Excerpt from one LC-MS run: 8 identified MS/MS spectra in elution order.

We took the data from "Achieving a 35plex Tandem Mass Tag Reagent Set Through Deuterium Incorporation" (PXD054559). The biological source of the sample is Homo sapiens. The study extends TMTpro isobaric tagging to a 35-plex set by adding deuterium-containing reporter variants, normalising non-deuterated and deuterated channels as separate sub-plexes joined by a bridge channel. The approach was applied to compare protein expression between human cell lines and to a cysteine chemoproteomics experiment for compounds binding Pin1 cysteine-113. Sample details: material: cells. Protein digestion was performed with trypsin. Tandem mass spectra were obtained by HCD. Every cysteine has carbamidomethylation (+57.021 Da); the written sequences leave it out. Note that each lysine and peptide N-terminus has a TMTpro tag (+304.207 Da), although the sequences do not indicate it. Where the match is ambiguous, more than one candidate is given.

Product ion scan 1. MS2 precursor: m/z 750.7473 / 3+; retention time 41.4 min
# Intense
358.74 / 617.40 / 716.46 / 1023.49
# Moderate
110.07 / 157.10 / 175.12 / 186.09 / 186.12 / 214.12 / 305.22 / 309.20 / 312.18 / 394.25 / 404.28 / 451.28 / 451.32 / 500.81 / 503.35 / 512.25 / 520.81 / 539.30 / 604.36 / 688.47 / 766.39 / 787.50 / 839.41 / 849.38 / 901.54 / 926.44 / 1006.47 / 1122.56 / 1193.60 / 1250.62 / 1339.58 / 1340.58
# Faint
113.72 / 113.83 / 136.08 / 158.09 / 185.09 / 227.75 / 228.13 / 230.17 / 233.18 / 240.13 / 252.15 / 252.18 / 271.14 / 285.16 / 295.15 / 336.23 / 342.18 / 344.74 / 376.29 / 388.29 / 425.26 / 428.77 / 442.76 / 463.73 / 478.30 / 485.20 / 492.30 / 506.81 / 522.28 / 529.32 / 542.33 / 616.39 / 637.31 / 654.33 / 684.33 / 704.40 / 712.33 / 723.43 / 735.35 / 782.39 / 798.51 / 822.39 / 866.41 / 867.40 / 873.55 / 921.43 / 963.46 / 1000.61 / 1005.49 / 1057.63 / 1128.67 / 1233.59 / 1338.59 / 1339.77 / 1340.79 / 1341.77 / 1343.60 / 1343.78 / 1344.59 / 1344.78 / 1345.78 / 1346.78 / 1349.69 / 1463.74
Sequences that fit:
- VVNVANVGAVPSGQDNIHR | 0.99
Modifications: only the fixed ones; Backbone bonds with an ion: 18 of 18; Organism: Homo sapiens
Fragment ions: 110.07 is immonium H; 157.10 is int VG; 158.09 is y_1-17; 175.12 is y_1; 185.09 is int PS; 186.09 is int AN; 186.12 is int VN-28; 214.12 is int VN; 228.13 is int NI; 271.14 is int NVG; 285.16 is int NVA; 295.15 is y_2-17; 305.22 is tag ion; 312.18 is y_2; 342.18 is int ANVG; 376.29 is a_1; 404.28 is b_1; 425.26 is y_3; 463.73 is y_8^2; 485.20 is int PSGQD; 503.35 is b_2; 512.25 is y_9^2; 522.28 is y_4-17; 539.30 is y_4; 617.40 is b_3; 637.31 is y_5-17; 654.33 is y_5; 688.47 is a_4; 716.46 is b_4; 782.39 is y_6; 787.50 is b_5; 822.39 is y_7-17; 839.41 is y_7; 873.55 is a_6; 901.54 is b_6; 926.44 is y_8; 1000.61 is b_7; 1005.49 is y_9-18; 1006.47 is y_9-17; 1023.49 is y_9; 1057.63 is b_8; 1122.56 is y_10; 1128.67 is b_9; 1193.60 is y_11; 1233.59 is y_12-17; 1250.62 is y_12; 1349.69 is y_13; 1463.74 is y_14

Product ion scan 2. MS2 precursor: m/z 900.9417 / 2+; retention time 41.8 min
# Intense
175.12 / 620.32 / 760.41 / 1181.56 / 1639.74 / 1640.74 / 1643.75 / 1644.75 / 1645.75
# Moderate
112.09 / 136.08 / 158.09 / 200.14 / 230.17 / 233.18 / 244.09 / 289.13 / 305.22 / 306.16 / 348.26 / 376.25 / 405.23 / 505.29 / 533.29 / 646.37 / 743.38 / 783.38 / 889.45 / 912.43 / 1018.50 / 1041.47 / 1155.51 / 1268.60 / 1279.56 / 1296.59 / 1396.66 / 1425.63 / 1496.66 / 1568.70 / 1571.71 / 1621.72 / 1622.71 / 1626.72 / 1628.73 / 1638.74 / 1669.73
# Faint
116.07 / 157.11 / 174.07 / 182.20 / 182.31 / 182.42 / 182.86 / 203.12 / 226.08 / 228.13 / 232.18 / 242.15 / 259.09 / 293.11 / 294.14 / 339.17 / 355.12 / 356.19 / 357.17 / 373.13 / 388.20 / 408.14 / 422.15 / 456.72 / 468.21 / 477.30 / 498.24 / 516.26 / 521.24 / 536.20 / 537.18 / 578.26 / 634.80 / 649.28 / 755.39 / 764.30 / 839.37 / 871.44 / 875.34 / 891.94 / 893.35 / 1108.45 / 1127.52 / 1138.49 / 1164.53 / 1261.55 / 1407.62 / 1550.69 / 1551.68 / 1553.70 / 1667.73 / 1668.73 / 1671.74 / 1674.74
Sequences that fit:
- AEDYEENLQVMR | 0.99
Modifications: only the fixed ones; Backbone bonds with an ion: 11 of 11; Organism: Homo sapiens
Fragment ions: 112.09 is immonium R-17; 136.08 is immonium Y; 157.11 is y_1-18; 158.09 is y_1-17; 175.12 is y_1; 200.14 is int NL-28; 226.08 is int EN-18; 228.13 is int NL; 242.15 is int LQ; 244.09 is int EN; 259.09 is int EE; 289.13 is y_2-17; 293.11 is int YE; 305.22 is tag ion; 306.16 is y_2; 339.17 is int ENL-18; 348.26 is a_1; 355.12 is int EEN-18; 356.19 is int NLQ; 357.17 is int ENL; 373.13 is int EEN; 376.25 is b_1; 388.20 is y_3-17; 405.23 is y_3; 408.14 is int EDY; 422.15 is int YEE; 477.30 is a_2; 505.29 is b_2; 516.26 is y_4-17; 533.29 is y_4; 536.20 is int YEEN; 537.18 is int EDYE; 620.32 is b_3; 646.37 is y_5; 743.38 is y_6-17; 755.39 is a_4; 760.41 is y_6; 783.38 is b_4; 871.44 is y_7-18; 889.45 is y_7; 891.94 is p-18^2; 912.43 is b_5; 1018.50 is y_8; 1041.47 is b_6; 1127.52 is a_7; 1138.49 is b_7-17; 1155.51 is b_7; 1164.53 is y_9-17; 1181.56 is y_9; 1268.60 is b_8; 1279.56 is y_10-17; 1296.59 is y_10; 1396.66 is b_9; 1407.62 is y_11-18; 1425.63 is y_11

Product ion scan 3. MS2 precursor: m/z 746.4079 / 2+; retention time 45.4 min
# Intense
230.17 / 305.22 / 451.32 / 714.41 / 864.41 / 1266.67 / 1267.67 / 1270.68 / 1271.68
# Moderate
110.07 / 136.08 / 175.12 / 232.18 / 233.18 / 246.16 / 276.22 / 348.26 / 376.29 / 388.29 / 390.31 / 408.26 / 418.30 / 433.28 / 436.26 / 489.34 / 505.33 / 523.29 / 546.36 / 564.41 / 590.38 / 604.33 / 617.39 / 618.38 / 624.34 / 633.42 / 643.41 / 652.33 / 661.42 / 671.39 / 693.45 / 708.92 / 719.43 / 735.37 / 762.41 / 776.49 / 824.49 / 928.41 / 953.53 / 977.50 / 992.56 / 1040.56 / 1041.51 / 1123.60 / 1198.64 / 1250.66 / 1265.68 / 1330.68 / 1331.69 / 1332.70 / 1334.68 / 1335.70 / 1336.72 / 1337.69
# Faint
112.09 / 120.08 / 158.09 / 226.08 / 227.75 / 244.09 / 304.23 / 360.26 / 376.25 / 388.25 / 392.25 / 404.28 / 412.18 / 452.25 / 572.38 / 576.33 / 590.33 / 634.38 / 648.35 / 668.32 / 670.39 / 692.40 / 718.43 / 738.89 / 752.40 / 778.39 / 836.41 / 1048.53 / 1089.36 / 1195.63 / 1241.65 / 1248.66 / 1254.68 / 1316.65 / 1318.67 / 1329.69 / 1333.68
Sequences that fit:
- M(ox)SEMELK | 0.90
Modifications: oxidation on M1; Backbone bonds with an ion: 6 of 6; Organism: Homo sapiens
Fragment ions: 305.22 is tag ion; 451.32 is y_1; 452.25 is b_1; 564.41 is y_2; 604.33 is b_3-64; 668.32 is b_3; 693.45 is y_3; 714.41 is p-64^2; 735.37 is b_4-64; 824.49 is y_4; 864.41 is b_5-64; 928.41 is b_5; 953.53 is y_5; 977.50 is b_6-64; 1040.56 is y_6

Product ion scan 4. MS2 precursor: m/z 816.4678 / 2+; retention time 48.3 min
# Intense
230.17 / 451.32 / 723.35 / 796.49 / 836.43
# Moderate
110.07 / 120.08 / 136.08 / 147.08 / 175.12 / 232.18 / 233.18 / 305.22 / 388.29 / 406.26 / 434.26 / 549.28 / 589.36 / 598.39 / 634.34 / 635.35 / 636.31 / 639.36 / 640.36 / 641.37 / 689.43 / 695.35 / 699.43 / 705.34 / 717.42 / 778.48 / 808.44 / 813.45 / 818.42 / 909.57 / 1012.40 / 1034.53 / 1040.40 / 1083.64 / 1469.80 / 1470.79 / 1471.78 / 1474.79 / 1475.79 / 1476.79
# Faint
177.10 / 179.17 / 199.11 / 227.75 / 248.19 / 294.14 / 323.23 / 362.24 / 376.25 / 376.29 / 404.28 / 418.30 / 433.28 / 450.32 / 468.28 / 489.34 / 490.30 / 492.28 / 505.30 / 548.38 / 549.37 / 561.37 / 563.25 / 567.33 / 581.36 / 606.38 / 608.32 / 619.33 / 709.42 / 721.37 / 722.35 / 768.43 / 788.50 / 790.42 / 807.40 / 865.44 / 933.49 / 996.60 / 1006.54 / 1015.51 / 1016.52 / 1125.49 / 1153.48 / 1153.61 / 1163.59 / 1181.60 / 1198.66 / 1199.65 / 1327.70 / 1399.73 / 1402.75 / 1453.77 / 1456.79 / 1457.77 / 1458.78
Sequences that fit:
- EDSSLPTFK | 0.90
Modifications: only the fixed ones; Backbone bonds with an ion: 8 of 8; Organism: Homo sapiens
Fragment ions: 120.08 is immonium F; 199.11 is int PT; 305.22 is tag ion; 406.26 is a_1; 434.26 is b_1; 451.32 is y_1; 549.28 is b_2; 581.36 is y_2-17; 598.39 is y_2; 608.32 is a_3; 636.31 is b_3; 695.35 is a_4; 699.43 is y_3; 705.34 is b_4-18; 723.35 is b_4; 778.48 is y_4-18; 796.49 is y_4; 808.44 is a_5; 818.42 is b_5-18; 836.43 is b_5; 909.57 is y_5; 933.49 is b_6; 996.60 is y_6; 1006.54 is a_7; 1016.52 is b_7-18; 1034.53 is b_7; 1083.64 is y_7; 1153.61 is a_8; 1163.59 is b_8-18; 1181.60 is b_8; 1198.66 is y_8

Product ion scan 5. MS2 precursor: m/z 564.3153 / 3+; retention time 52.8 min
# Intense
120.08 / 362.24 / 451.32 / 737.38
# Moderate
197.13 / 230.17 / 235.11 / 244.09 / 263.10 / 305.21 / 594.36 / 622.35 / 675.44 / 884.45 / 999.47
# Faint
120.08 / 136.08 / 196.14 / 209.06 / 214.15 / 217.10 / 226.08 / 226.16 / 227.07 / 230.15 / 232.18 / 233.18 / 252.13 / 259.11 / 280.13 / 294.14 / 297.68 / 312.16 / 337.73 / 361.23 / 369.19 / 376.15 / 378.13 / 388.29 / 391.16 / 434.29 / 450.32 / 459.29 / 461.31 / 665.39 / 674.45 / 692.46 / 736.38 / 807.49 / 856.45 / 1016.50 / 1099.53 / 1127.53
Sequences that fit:
- GPYDFDQIK | 0.99
Modifications: only the fixed ones; Backbone bonds with an ion: 8 of 8; Organism: Homo sapiens
Fragment ions: 120.08 is immonium F; 136.08 is immonium Y; 226.16 is y_1^2; 235.11 is int DF-28; 244.09 is int DQ; 263.10 is int DF; 305.21 is tag ion; 362.24 is b_1; 376.15 is int PYD; 378.13 is int DFD; 391.16 is int FDQ; 434.29 is y_1-17; 451.32 is y_1; 459.29 is b_2; 594.36 is a_3; 622.35 is b_3; 674.45 is y_3-18; 675.44 is y_3-17; 692.46 is y_3; 737.38 is b_4; 807.49 is y_4; 856.45 is a_5; 884.45 is b_5; 999.47 is b_6; 1099.53 is a_7; 1127.53 is b_7

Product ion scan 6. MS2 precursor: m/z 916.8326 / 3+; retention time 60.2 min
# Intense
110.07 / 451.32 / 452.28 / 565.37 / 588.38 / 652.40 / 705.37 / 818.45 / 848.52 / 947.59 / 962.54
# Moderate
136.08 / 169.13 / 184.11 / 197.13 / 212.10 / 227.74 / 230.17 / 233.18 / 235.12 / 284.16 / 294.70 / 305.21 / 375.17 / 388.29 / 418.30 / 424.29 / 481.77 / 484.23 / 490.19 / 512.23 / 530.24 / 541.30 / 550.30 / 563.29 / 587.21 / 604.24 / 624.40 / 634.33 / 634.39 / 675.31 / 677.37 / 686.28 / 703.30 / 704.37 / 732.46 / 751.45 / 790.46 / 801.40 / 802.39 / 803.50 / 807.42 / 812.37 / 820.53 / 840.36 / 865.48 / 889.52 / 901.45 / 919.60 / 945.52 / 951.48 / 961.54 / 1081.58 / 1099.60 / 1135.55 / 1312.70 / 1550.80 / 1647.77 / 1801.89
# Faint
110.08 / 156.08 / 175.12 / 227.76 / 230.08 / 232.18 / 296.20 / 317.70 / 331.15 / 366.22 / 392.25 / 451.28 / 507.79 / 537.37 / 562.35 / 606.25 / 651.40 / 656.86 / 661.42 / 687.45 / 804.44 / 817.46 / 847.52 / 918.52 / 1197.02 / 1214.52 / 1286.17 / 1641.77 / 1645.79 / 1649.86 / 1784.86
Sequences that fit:
- FLSPVVPNYDNVHPNYHK | 0.99
Modifications: only the fixed ones; Backbone bonds with an ion: 13 of 17; Organism: Homo sapiens
Fragment ions: 110.07 is immonium H; 136.08 is immonium Y; 169.13 is int PV-28; 184.11 is int PN-28; 197.13 is int PV; 212.10 is int PN; 230.08 is int DN; 235.12 is int HP; 284.16 is int SPV; 294.70 is y_2^2; 296.20 is int PVV; 305.21 is tag ion; 375.17 is int PNY; 424.29 is a_1; 451.32 is y_1; 452.28 is b_1; 481.77 is y_5^2; 490.19 is int PNYD; 512.23 is int HPNY; 537.37 is a_2; 550.30 is y_6^2; 565.37 is b_2; 588.38 is y_2; 604.24 is int PNYDN; 624.40 is a_3; 634.39 is b_3-18; 652.40 is b_3; 656.86 is y_8^2; 703.30 is int PNYDNV; 705.37 is y_9-18^2; 751.45 is y_3; 820.53 is a_5; 848.52 is b_5; 865.48 is y_4; 901.45 is y_12^2; 919.60 is a_6; 945.52 is y_5-17; 947.59 is b_6; 962.54 is y_5; 1099.60 is y_6; 1312.70 is y_8; 1550.80 is b_11; 1784.86 is y_12-17; 1801.89 is y_12

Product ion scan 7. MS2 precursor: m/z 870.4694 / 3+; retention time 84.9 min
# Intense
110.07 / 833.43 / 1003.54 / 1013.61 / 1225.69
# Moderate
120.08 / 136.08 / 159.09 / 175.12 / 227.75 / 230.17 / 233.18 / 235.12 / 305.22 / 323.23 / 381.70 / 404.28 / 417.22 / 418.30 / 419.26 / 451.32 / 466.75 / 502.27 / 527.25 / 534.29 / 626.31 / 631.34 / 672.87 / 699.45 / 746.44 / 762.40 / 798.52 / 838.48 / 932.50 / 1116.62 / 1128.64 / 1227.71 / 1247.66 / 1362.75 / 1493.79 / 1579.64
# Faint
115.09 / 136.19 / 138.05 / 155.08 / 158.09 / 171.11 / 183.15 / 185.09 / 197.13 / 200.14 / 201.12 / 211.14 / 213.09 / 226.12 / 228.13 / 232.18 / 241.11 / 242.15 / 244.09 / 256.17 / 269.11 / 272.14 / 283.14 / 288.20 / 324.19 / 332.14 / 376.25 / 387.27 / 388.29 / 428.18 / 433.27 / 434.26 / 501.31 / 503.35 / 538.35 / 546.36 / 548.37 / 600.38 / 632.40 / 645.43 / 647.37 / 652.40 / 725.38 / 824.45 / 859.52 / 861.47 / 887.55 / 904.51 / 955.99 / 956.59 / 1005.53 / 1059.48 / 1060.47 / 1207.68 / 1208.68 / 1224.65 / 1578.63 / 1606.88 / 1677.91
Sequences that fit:
- NDLDAVALMHPDGSAVVVVLNR | 0.90
Modifications: only the fixed ones; Backbone bonds with an ion: 18 of 21; Organism: Homo sapiens
Fragment ions: 110.07 is immonium H; 158.09 is y_1-17; 171.11 is int AV; 175.12 is y_1; 185.09 is int PD-28; 200.14 is int LN-28; 213.09 is int PD; 228.13 is int LN; 235.12 is int HP; 241.11 is int MH-28; 242.15 is int AVA; 269.11 is int MH; 272.14 is y_2-17; 305.22 is tag ion; 419.26 is b_1; 428.18 is int PDGSA; 501.31 is y_4; 527.25 is int PDGSAV; 534.29 is b_2; 600.38 is y_5; 647.37 is b_3; 672.87 is y_13-18^2; 699.45 is y_6; 762.40 is b_4; 798.52 is y_7; 833.43 is b_5; 904.51 is a_6; 932.50 is b_6; 955.99 is b_16^2; 956.59 is y_9; 1003.54 is b_7; 1005.53 is b_17^2; 1013.61 is y_10; 1116.62 is b_8; 1128.64 is y_11; 1207.68 is y_12-18; 1208.68 is y_12-17; 1225.69 is y_12; 1247.66 is b_9; 1362.75 is y_13; 1493.79 is y_14; 1606.88 is y_15; 1677.91 is y_16

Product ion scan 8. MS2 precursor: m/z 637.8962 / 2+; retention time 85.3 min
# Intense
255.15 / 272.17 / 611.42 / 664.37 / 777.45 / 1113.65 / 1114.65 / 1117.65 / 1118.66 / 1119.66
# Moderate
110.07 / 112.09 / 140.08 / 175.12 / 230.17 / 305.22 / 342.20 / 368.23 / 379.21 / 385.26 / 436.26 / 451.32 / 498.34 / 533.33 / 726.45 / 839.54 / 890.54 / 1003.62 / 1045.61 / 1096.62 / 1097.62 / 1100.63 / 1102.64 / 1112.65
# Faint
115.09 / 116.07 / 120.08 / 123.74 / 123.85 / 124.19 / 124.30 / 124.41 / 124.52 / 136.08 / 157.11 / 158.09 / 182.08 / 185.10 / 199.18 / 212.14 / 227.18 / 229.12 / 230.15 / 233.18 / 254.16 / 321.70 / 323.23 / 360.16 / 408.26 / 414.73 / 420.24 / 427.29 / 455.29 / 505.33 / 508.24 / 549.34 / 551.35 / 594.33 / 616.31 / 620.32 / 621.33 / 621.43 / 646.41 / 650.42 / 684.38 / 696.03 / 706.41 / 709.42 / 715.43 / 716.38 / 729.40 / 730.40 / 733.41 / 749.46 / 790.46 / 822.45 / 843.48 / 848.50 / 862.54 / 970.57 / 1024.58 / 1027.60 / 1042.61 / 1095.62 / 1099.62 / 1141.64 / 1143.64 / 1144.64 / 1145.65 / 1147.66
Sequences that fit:
- MIDLIIPR | 0.99
Modifications: only the fixed ones; Backbone bonds with an ion: 7 of 7; Organism: Homo sapiens
Fragment ions: 112.09 is immonium R-17; 157.11 is y_1-18; 158.09 is y_1-17; 175.12 is y_1; 199.18 is int LI-28; 227.18 is int LI; 229.12 is int ID; 254.16 is y_2-18; 255.15 is y_2-17; 272.17 is y_2; 305.22 is tag ion; 342.20 is int IDL; 368.23 is y_3-17; 385.26 is y_3; 408.26 is a_1; 436.26 is b_1; 455.29 is int IDLI; 498.34 is y_4; 549.34 is b_2; 611.42 is y_5; 664.37 is b_3; 709.42 is y_6-17; 726.45 is y_6; 749.46 is a_4; 777.45 is b_4; 839.54 is y_7; 862.54 is a_5; 890.54 is b_5; 1003.62 is b_6